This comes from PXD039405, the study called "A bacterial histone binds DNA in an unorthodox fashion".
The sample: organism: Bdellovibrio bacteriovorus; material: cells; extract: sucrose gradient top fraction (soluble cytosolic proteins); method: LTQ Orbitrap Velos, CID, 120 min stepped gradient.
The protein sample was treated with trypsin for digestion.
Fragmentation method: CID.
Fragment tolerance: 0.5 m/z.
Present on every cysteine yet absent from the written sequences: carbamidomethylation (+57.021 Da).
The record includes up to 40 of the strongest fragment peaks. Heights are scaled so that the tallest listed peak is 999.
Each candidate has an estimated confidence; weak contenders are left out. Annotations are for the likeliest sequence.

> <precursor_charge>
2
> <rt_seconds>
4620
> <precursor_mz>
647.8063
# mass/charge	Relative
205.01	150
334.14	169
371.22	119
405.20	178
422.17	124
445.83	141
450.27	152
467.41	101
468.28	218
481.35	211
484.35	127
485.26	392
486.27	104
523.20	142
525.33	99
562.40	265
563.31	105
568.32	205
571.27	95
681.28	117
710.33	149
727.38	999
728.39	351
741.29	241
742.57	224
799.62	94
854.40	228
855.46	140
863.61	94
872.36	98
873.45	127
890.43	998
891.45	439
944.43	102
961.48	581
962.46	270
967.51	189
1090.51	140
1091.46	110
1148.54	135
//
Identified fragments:
371.22 → y3
485.26 → y4
727.38 → y6
890.43 → y7
445.83 → y7^2+
961.48 → y8
481.35 → y8^2+
1090.51 → y9
205.01 → b2
334.14 → b3
405.20 → b4
568.32 → b5
681.28 → b6
1148.54 → b10
468.28 → y4-NH3
710.33 → y6-NH3
873.45 → y7-NH3
944.43 → y8-NH3
486.27 → y4 isotope
728.39 → y6 isotope
891.45 → y7 isotope
962.46 → y8 isotope
1091.46 → y9 isotope
Proposed peptides:
1. GFEAYLENSHK (firm, 99%)
PTMs: none
Error: -0.7 ppm
Explained intensity: 72%
Bond coverage: 8 of 10
Protein: Chemotaxis protein (B9G79_11460, A0A1Z3N9I8)
Location: 41-51
Neutral mass: 1293.598 Da